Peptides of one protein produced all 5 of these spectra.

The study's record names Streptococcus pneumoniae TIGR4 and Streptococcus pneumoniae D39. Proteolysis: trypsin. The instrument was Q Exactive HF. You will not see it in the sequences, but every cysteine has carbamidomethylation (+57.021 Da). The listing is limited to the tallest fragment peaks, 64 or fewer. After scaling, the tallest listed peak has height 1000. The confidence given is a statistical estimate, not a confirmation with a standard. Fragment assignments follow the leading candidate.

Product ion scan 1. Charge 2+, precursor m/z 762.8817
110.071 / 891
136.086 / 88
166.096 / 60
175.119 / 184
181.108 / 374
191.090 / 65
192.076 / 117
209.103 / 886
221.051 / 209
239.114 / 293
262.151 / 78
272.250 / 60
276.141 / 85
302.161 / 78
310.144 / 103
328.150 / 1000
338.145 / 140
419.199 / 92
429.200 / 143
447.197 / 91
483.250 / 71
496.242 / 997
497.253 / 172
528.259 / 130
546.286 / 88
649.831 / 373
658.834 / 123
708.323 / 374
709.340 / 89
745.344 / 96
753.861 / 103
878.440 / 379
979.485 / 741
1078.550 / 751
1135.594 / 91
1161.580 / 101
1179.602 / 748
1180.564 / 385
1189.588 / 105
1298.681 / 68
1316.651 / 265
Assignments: 175.119 is y1 +R | 262.151 is y2 +S | 708.323 is y6 | 878.440 is y8 +GL | 979.485 is y9 +T | 1078.550 is y10 +V | 1179.602 is y11 +T | 1316.651 is y12 +H | 658.834 is y12(2+) | 209.103 is b2 +HA | 1161.580 is y11-H2O | 649.831 is y12-H2O(2+) | 191.090 is b2-H2O | 328.150 is b3-H2O | 429.200 is b4-H2O | 181.108 is a2 | 239.114 is int(HT) | 110.071 is H immonium
Possible sequences:
1. HAHTVTGLPDAYSR [0.99]

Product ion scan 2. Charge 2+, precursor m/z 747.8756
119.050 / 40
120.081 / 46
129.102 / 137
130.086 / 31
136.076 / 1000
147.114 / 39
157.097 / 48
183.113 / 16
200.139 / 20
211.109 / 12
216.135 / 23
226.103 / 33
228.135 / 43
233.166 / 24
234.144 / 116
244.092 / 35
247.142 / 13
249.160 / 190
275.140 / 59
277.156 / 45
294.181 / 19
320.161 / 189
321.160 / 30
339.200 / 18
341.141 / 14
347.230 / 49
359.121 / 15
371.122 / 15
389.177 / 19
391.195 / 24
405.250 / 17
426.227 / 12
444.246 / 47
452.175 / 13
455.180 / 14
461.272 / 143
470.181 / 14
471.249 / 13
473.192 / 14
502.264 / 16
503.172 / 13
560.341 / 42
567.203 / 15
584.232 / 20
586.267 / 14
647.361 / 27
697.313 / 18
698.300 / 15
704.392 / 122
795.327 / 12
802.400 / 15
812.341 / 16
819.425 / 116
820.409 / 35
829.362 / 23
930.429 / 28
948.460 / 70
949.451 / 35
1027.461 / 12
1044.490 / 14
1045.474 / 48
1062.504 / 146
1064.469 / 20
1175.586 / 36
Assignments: 147.114 is y1 +K | 234.144 is y2 +S | 347.230 is y3 +L | 461.272 is y4 +N | 560.341 is y5 +V | 647.361 is y6 +S | 704.392 is y7 +G | 819.425 is y8 +D | 948.460 is y9 +E | 1062.504 is y10 +N | 1175.586 is y11 +L | 157.097 is b2 +GV | 320.161 is b3 +Y | 130.086 is y1-NH3 | 216.135 is y2-H2O | 444.246 is y4-NH3 | 802.400 is y8-NH3 | 1044.490 is y10-H2O | 1045.474 is y10-NH3 | 129.102 is a2 | 200.139 is int(LN-CO) | 228.135 is int(LN) | 244.092 is int(NE) | 249.160 is int(YL-CO) | 277.156 is int(YL) | 359.121 is int(NED) | 391.195 is int(YLN) | 136.076 is Y immonium
Possible sequences:
1. GVYLNEDGSVNLSK [0.99]

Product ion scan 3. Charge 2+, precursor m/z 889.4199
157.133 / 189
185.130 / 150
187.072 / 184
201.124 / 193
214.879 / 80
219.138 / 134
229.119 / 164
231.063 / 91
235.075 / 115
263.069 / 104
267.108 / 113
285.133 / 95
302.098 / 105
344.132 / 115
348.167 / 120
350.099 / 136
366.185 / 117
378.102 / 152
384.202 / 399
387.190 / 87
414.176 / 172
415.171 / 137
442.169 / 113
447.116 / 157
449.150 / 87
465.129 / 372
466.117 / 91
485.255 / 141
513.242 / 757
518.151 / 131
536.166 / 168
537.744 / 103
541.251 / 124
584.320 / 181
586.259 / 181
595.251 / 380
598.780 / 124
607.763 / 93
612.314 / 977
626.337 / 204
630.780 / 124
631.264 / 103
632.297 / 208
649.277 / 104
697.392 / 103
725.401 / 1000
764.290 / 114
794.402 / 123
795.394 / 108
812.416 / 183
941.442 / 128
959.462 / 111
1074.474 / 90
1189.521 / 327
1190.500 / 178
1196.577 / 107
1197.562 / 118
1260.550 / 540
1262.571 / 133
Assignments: 219.138 is y2 +LS | 384.202 is b3 +VFH | 513.242 is b4 +E | 612.314 is b5 +V | 725.401 is b6 +L | 812.416 is b7 +S | 959.462 is b8 +M(+15.99) | 1074.474 is b9 +D | 537.744 is b9(2+) | 1189.521 is b10 +D | 1260.550 is b11 +A | 630.780 is b11(2+) | 201.124 is y2-H2O | 387.190 is y4-H2O | 941.442 is b8-H2O | 586.259 is b10-H2O(2+) | 584.320 is a5 | 187.072 is int(DA) | 229.119 is int(EV) | 235.075 is int(SM(+15.99)) | 263.069 is int(M(+15.99)D) | 267.108 is int(HE) | 285.133 is int(FH) | 302.098 is int(DDA) | 350.099 is int(SM(+15.99)D) | 414.176 is int(FHE) | 465.129 is int(SM(+15.99)DD)
Possible sequences:
1. VFHEVLSM(+15.99)DDALDALS [0.99]

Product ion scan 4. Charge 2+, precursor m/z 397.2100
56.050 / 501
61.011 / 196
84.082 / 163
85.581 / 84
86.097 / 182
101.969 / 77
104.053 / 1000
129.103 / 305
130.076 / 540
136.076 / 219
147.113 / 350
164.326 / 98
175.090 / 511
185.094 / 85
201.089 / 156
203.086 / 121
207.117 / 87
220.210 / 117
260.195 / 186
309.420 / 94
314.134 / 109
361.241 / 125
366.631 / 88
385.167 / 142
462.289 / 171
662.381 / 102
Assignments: 147.113 is y1 +K | 260.195 is y2 +L | 361.241 is y3 +T | 462.289 is y4 +T | 662.381 is y6 +AE | 203.086 is b2 +MA | 129.103 is y1-H2O | 175.090 is a2 | 84.082 is K-NH3 immonium | 86.097 is L/I immonium | 104.053 is M immonium
Possible sequences:
1. MAETTLK [0.99]

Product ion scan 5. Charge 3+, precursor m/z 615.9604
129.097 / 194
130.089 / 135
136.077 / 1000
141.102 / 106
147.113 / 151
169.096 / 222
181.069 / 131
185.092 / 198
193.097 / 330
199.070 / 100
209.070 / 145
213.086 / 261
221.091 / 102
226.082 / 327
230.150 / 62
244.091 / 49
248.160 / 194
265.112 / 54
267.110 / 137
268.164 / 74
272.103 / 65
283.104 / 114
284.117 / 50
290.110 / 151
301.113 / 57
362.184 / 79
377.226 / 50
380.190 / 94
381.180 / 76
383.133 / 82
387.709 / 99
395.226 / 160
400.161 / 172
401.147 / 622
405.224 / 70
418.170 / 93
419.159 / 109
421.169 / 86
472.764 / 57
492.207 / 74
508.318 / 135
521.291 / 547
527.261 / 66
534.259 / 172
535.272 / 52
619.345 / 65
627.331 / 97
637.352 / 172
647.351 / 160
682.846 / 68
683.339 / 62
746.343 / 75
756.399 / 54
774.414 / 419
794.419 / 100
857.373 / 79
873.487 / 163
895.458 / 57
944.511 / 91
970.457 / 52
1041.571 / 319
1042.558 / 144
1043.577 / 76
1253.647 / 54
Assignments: 147.113 is y1 +K | 248.160 is y2 +T | 395.226 is y3 +F | 508.318 is y4 +I | 637.352 is y5 +E | 774.414 is y6 +H | 387.709 is y6(2+) | 873.487 is y7 +V | 944.511 is y8 +A | 472.764 is y8(2+) | 1041.571 is y9 +P | 521.291 is y9(2+) | 1253.647 is y11 +PD | 627.331 is y11(2+) | 244.091 is b2 +EN | 301.113 is b3 +G | 230.150 is y2-H2O | 377.226 is y3-H2O | 619.345 is y5-H2O | 756.399 is y6-H2O | 682.846 is y12-H2O(2+) | 683.339 is y12-NH3(2+) | 226.082 is b2-H2O | 283.104 is b3-H2O | 141.102 is int(PA-CO) | 169.096 is int(PA) | 185.092 is int(PD-CO) | 193.097 is int(GY-CO) | 213.086 is int(PD) | 221.091 is int(GY) | 267.110 is int(HE) | 268.164 is int(PAV) | 362.184 is int(HEI-H2O) | 380.190 is int(HEI) | 405.224 is int(PAVH) | 527.261 is int(HEIF) | 647.351 is int(PAVHEI) | 136.077 is Y immonium
Possible sequences:
1. ENGYEPDPAVHEIFTK [0.99]

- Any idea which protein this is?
  Formate acetyltransferase (pflB, A0A0H2ZQE4, Streptococcus pneumoniae).

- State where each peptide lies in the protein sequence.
  MAETTLK (120-126), ENGYEPDPAVHEIFTK (127-142), HAHTVTGLPDAYSR (164-177), GVYLNEDGSVNLSK (626-639), VFHEVLSMDDALDALS (759-774).

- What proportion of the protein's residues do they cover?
  Coverage = 67/774 residues = 9%.